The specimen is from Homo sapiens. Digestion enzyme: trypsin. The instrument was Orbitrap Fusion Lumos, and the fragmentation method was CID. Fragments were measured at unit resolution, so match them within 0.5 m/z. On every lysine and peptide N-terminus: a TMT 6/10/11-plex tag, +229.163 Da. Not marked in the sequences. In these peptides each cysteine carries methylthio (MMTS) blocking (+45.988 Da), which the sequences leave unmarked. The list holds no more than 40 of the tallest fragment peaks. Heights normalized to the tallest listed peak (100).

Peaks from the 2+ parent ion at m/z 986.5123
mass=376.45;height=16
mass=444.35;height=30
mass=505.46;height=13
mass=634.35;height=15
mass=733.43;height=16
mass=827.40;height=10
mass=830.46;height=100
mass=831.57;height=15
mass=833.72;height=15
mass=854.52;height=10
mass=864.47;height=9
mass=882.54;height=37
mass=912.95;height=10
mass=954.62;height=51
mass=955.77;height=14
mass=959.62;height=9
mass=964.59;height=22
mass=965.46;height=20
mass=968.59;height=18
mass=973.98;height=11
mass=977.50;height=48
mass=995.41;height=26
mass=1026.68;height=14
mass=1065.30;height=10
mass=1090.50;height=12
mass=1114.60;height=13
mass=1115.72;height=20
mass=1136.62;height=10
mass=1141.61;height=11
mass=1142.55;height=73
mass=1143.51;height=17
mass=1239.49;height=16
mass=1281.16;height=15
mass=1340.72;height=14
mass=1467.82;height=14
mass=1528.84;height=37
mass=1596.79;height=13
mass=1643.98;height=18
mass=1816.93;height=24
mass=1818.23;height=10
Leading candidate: VDSTTCLFPVEEK
How sure: 99%
Modified residues: only the fixed ones; Monoisotopic mass: 1971.0099 Da; Precursor error: +0.1 ppm; Explained intensity: 60%; Cleavages seen: 9 of 12; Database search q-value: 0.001; Protein: Glutamine--fructose-6-phosphate aminotransferase [isomerizing] 1 (GFPT1, Q06210); Species: Homo sapiens
Ions assigned:
m/z 376.45: y1
m/z 444.35: b2
m/z 505.46: y2
m/z 634.35: y3
m/z 733.43: b5 or y4
m/z 830.46: y5
m/z 831.57: y5 isotope
m/z 864.47: b6-18
m/z 882.54: b6
m/z 959.62: y6-18
m/z 995.41: b7
m/z 1090.50: y7
m/z 1114.60: a8
m/z 1142.55: b8
m/z 1143.51: b8 isotope
m/z 1239.49: y8 or b9
m/z 1340.72: y9
m/z 1467.82: b11
m/z 1528.84: y11
m/z 1596.79: b12
m/z 1643.98: y12